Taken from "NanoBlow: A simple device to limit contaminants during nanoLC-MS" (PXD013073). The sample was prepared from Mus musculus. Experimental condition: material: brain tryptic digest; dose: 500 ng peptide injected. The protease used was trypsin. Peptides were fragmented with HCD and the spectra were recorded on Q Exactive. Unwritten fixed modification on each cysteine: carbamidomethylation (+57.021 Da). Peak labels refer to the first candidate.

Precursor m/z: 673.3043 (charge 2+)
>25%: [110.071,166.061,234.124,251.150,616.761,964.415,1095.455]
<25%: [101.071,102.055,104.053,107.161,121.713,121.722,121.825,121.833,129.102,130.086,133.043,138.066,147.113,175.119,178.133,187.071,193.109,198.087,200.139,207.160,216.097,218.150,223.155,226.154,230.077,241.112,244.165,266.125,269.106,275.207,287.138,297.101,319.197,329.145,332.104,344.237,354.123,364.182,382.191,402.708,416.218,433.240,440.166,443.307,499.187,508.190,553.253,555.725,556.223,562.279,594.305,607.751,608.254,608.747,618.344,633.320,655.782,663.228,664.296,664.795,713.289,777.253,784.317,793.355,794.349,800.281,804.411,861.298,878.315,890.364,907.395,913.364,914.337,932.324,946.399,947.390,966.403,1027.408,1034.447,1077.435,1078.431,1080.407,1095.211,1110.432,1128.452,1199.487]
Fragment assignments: 102.055 imm E | 104.053 imm M | 110.071 imm H | 129.102 y1-H2O | 130.086 y1-NH3 | 133.043 imm C(cam) | 147.113 y1 | 198.087 internal NT-H2O | 200.139 y2-H2O | 216.097 internal NT | 218.150 y2 | 223.155 a2 | 241.112 internal HM-CO | 251.150 b2 | 269.106 internal HM | 319.197 y3 | 332.104 internal GNC | 364.182 b3-H2O | 382.191 b3 | 416.218 y4-NH3 | 433.240 y4 | 553.253 b5 | 555.725 b10-H2O²⁺ | 556.223 b10-NH3²⁺ | 562.279 y5 | 607.751 y11-H2O²⁺ | 616.761 y11²⁺ | 633.320 y6 | 664.296 prec-H2O²⁺ | 664.795 prec-NH3²⁺ | 713.289 b6 | 784.317 b7 | 793.355 y7 | 890.364 y8-NH3 | 907.395 y8 | 913.364 b8 | 946.399 y9-H2O | 947.390 y9-NH3 | 964.415 y9 | 1027.408 b9 | 1077.435 y10-H2O | 1078.431 y10-NH3 | 1095.455 y10 | 1128.452 b10 | 1199.487 b11
Sequences that fit:
1. IHMGNCAENTAK [0.99]
PTMs: only the fixed ones
Formula: C53H88N18O19S2
Explained intensity: 71%
Backbone bonds with an ion: 11 of 11
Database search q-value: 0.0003
Source protein: Acetyl-CoA acetyltransferase, mitochondrial (Acat1, Q8QZT1)
Organism: Mus musculus
Precursor neutral mass: 1344.594 Da
Residues whose order the peaks leave open: none